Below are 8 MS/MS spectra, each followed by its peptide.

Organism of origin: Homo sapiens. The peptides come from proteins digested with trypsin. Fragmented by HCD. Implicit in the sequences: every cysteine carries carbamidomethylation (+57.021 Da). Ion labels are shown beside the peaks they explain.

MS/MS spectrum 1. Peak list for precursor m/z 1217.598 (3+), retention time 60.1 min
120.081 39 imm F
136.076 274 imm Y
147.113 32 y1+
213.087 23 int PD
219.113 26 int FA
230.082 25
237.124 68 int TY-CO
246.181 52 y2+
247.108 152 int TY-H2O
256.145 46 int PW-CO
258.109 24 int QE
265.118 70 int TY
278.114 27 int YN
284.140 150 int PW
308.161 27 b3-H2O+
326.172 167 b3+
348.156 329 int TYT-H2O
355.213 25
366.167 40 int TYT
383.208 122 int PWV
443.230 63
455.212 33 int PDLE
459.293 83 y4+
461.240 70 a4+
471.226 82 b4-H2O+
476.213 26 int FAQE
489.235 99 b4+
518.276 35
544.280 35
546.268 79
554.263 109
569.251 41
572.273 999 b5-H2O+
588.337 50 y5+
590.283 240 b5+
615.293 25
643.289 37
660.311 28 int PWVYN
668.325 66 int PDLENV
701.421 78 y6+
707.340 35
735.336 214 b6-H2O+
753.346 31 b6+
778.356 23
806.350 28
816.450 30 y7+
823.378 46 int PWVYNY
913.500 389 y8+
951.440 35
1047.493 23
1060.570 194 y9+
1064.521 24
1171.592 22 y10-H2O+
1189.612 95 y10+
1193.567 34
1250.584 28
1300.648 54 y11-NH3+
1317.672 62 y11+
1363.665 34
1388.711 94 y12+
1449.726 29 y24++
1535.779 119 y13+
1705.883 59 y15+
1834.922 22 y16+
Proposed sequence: [Gln->pyro-Glu]-QLTYTYPWVYNYQLEGIFAQEFPDLENVVK (99%)
Monoisotopic mass: 3649.7657 Da; Bond coverage: 18 of 29; Protein match: Deoxyribonuclease-2-alpha (DNASE2, O00115); Protein positions: 173-202; Order not shown by the fragments: Q1-T3, P7-L14, G16-I17, N27-V28

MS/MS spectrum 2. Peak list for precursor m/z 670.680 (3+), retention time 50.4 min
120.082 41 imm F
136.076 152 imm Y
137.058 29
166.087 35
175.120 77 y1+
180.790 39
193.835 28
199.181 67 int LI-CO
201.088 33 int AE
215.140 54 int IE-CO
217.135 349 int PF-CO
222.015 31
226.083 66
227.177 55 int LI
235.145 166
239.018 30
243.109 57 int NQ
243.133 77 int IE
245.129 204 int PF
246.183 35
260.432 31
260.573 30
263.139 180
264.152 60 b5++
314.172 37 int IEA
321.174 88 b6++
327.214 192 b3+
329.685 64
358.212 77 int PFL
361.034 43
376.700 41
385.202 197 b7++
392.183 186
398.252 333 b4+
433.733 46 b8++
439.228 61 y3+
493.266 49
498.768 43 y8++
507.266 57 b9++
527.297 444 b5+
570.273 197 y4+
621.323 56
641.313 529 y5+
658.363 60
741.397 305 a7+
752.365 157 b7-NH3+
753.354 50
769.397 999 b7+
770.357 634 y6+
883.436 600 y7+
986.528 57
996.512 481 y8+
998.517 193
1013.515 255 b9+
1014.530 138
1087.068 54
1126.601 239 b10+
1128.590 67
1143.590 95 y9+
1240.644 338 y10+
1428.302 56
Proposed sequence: RAVAENQPFLIEAMTYR as its M+1 isotope (90%)
Monoisotopic mass: 2008.0200 Da; Bond coverage: 13 of 16; Protein match: 2-oxoisovalerate dehydrogenase subunit alpha, mitochondrial (BCKDHA, P12694); Protein positions: 316-332; Order not shown by the fragments: R1-V3, T15-Y16

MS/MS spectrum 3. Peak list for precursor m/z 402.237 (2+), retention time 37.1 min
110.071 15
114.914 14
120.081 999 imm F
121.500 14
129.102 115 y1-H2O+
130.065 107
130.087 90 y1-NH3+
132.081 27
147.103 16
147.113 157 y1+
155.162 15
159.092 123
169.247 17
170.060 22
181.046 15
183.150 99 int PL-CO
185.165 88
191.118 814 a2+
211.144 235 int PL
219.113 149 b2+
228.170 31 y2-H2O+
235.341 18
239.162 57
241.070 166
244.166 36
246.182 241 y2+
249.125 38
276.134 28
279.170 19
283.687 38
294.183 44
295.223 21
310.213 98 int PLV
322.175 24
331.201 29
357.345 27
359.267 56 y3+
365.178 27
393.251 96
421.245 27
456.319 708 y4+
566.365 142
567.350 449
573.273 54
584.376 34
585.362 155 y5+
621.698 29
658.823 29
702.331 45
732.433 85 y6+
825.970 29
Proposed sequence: AFQ[Deamidated]PLVK (99%)
Monoisotopic mass: 802.4589 Da; Bond coverage: 6 of 6; Protein match: Deoxyribonuclease-2-alpha (DNASE2, O00115); Protein positions: 336-342; Order not shown by the fragments: none

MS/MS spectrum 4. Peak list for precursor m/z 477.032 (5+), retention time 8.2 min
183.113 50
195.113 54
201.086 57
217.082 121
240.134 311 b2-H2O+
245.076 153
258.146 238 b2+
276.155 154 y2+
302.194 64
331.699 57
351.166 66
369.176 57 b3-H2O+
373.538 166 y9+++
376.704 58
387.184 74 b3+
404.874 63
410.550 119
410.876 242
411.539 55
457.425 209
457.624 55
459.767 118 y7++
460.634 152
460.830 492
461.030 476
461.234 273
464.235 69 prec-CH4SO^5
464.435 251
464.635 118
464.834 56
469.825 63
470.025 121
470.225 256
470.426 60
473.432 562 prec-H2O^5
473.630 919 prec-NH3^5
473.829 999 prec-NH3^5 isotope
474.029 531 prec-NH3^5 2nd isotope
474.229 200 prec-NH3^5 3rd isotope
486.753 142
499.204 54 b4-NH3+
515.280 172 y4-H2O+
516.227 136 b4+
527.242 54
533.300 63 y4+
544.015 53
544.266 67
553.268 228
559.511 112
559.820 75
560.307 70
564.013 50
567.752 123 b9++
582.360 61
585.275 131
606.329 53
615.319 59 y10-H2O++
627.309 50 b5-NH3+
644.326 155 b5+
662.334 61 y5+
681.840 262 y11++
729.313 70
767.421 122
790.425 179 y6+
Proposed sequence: KEEEKM[Oxidation]EVDEAEKKEEKEK (99%)
Monoisotopic mass: 2380.1316 Da; Bond coverage: 12 of 18; Protein match: 26S proteasome non-ATPase regulatory subunit 1 (PSMD1, Q99460); Protein positions: 849-867; Order not shown by the fragments: K1-E2, M6-V8, A11-E12, E16-K17, E18-K19

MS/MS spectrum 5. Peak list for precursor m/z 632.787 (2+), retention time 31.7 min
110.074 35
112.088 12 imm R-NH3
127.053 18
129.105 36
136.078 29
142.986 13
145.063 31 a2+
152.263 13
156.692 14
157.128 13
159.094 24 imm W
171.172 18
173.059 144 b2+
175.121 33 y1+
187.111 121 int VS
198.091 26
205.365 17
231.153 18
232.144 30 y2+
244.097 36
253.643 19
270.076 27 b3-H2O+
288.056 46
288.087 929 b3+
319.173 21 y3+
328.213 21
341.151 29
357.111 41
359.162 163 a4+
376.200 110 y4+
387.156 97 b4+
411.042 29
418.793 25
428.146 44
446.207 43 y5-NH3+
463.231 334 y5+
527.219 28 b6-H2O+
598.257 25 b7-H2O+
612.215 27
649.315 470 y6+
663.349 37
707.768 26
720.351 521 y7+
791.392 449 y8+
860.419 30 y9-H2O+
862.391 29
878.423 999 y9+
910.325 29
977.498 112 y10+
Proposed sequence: DGDVSAAWSGSGR (99%)
Monoisotopic mass: 1263.5480 Da; Bond coverage: 11 of 12; Protein match: Essential MCU regulator, mitochondrial (SMDT1, Q9H4I9); Protein positions: 28-40; Order not shown by the fragments: D1-G2

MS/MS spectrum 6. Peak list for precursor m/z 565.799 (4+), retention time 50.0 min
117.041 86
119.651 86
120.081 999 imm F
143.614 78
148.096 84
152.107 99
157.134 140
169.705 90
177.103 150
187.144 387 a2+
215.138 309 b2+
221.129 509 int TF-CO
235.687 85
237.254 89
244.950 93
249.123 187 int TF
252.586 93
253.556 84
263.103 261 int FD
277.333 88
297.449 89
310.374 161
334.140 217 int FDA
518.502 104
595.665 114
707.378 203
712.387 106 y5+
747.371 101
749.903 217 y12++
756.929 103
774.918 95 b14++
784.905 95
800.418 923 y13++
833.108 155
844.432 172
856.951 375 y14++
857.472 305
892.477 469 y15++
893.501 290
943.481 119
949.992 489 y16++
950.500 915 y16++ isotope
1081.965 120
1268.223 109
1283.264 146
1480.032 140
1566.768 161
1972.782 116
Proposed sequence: LTFDAITTIRGEVMFFKDR (90%)
Monoisotopic mass: 2259.1722 Da; Bond coverage: 7 of 18; Protein match: Interstitial collagenase (MMP1, P03956); Protein positions: 282-300; Order not shown by the fragments: L1-T2, T8-M14, F15-R19

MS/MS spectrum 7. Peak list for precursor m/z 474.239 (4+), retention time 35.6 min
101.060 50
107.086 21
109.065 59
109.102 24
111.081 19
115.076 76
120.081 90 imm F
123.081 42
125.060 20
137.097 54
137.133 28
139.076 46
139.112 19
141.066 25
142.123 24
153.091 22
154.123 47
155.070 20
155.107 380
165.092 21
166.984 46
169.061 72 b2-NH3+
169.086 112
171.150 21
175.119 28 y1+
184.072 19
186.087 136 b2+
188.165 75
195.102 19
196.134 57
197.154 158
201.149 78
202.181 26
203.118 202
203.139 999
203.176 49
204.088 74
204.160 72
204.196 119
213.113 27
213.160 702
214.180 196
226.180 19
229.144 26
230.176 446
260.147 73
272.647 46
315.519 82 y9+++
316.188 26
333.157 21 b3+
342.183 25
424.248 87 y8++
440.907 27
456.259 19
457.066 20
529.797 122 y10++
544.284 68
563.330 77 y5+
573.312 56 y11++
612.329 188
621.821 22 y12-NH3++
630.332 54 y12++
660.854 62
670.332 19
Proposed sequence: ANFSTNNSNPGARPPPPR (90%)
Monoisotopic mass: 1892.9242 Da; Bond coverage: 9 of 17; Protein match: Activated CDC42 kinase 1 (TNK2, Q07912); Protein positions: 921-938; Order not shown by the fragments: A1-N2, S4-N6, G11-R13

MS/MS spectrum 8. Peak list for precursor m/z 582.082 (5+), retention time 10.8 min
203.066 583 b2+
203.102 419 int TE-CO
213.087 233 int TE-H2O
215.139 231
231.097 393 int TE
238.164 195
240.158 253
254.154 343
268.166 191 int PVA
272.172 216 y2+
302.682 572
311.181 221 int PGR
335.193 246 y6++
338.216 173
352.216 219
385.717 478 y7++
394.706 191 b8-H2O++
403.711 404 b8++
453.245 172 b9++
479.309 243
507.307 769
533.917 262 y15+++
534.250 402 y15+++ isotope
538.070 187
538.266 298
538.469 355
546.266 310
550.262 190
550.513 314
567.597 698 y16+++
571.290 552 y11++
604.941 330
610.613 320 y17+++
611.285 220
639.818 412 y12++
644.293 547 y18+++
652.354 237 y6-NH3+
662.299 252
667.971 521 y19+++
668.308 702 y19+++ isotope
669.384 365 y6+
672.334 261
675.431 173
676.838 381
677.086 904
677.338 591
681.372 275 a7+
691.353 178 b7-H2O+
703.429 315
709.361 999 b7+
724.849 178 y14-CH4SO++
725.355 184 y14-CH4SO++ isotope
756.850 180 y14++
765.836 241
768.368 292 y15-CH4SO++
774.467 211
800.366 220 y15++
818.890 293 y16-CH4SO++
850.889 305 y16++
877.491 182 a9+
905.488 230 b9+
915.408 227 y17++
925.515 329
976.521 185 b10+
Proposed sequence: DSPGRPVPVATETSSM[Oxidation]HGANETPSGRPR (99%)
Monoisotopic mass: 2905.3737 Da; Bond coverage: 14 of 27; Protein match: Transforming acidic coiled-coil-containing protein 3 (TACC3, Q9Y6A5); Protein positions: 569-596; Order not shown by the fragments: D1-S2, P3-V7, S15-M16, G18-E21, P23-R26, P27-R28